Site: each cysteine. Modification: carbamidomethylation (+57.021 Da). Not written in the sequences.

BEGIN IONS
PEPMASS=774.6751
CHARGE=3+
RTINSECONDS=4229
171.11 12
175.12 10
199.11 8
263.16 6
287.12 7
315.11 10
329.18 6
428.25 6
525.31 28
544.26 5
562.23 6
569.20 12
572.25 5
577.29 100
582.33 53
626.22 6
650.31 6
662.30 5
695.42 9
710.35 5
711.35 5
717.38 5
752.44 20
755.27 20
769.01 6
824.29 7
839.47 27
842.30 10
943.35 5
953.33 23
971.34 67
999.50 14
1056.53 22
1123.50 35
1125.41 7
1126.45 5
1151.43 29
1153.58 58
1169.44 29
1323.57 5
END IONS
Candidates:
  (+42.01)-MEEHGESEPTPGCSGLGPGPVR: near certain, 99%
Mods: acetylation on the N-terminus | Calculated mass: 2321.0052 Da | Intensity explained: 84% | Cleavages seen: 14 of 21 | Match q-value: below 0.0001
Marked peaks: 175.12 y1; 525.31 y5; 263.16 y5²⁺; 582.33 y6; 695.42 y7; 752.44 y8; 839.47 y9; 999.50 y10; 1056.53 y11; 1153.58 y12; 577.29 y12²⁺; 569.20 b4; 626.22 b5; 755.27 b6; 842.30 b7; 971.34 b8; 1169.44 b10; 824.29 b7-H2O; 953.33 b8-H2O; 1151.43 b10-H2O; 943.35 a8; 769.01 prec-NH3³⁺; 171.11 internal-GL; 199.11 internal-PT; 315.11 internal-PGC

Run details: Organism of origin: Cricetulus griseus. The sample: strain: CHO-K1 (monoclonal antibody producing); material: cells; medium: SFM-II; treatment: 37 °C (no shift). Proteins were cut into peptides with trypsin. Spectra from Orbitrap Eclipse, fragmentation method HCD.